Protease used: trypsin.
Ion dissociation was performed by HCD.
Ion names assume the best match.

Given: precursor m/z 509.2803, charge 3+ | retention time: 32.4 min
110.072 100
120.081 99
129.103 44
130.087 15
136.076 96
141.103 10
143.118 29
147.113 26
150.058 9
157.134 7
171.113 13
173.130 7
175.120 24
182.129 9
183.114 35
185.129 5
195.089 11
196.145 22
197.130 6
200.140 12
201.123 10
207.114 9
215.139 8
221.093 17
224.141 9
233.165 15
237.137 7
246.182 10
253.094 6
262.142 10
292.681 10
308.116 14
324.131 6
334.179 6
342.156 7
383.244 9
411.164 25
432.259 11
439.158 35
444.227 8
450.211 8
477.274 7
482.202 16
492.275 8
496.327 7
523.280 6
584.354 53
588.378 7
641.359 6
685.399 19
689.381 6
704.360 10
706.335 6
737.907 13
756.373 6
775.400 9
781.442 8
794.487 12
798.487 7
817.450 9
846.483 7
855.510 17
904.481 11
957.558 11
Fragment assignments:
| m/z | ion |
|---|---|
| 147.113 | y1 +K |
| 246.182 | y2 +V |
| 383.244 | y3 +H |
| 496.327 | y4 +L |
| 794.487 | y7 +GQL |
| 957.558 | y8 +Y |
| 129.103 | y1-H2O |
| 130.087 | y1-NH3 |
| 450.211 | b8-H2O^2 |
| 200.140 | a2 |
| 342.156 | FGH internal |
| 110.072 | H immonium |
| 120.081 | F immonium |
| 136.076 | Y immonium |
Best match: QVFGHYGQLLHVK [99%]
Modified residues: none
Molecular formula: C72H108N20O17
Precursor mass error: -0.7 ppm
Order not fixed by the main ion series: Q1-H5, G7-L9